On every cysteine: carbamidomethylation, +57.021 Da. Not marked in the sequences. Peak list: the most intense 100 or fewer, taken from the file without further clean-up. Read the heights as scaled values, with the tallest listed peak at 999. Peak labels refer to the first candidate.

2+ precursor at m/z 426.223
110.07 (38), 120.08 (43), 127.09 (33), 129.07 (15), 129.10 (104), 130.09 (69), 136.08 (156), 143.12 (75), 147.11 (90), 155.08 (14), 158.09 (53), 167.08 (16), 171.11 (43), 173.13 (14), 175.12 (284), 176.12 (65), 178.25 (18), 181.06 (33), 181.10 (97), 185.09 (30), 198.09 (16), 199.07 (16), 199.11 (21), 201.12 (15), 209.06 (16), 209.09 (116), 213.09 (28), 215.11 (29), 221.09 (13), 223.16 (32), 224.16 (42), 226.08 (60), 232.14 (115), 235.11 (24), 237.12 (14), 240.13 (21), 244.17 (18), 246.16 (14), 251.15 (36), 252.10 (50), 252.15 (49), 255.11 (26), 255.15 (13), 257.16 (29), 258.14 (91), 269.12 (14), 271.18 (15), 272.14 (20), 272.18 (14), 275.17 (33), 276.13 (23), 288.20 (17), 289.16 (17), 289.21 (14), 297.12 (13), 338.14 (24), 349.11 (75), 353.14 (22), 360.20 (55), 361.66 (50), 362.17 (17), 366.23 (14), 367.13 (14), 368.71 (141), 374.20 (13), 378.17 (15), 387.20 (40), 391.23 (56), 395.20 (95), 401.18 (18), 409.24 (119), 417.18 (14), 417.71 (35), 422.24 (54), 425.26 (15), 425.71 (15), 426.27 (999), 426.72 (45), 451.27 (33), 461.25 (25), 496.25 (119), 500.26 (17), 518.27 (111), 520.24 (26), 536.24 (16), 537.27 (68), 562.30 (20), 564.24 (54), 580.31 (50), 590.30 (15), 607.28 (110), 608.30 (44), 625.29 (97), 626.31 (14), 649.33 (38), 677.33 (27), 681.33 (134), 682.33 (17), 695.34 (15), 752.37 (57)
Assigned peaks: 175.12: y1 +R, 232.14: y2 +G, 289.16: y3 +G, 360.20: y4 +A, 461.25: y5 +T, 518.27: y6 +G, 681.33: y7 +Y, 752.37: y8 +A, 171.11: b2 +VA, 677.33: b8, 158.09: y1-NH3, 215.11: y2-NH3, 272.14: y3-NH3, 500.26: y6-H2O, 143.12: a2, 649.33: a8, 417.71: p-NH3++, 136.08: imm(Y), 176.12: y1 isotope, 682.33: y7 isotope
Best hit: VAYGTAGGR, high, 99%
Modifications: none
Molecular formula: C36H58N12O12
Calculated monoisotopic mass: 850.4297 Da
Matched intensity: 25%
Bonds covered: 8 of 8
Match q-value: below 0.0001

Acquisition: The sample derives from Moorella thermoacetica ATCC 39073. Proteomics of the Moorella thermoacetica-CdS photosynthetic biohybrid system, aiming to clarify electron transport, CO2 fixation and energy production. Conditions of this sample: strain: ATCC 39073. Digestion enzyme: trypsin. Instrument used: Orbitrap Fusion Lumos. Fragmentation used: HCD.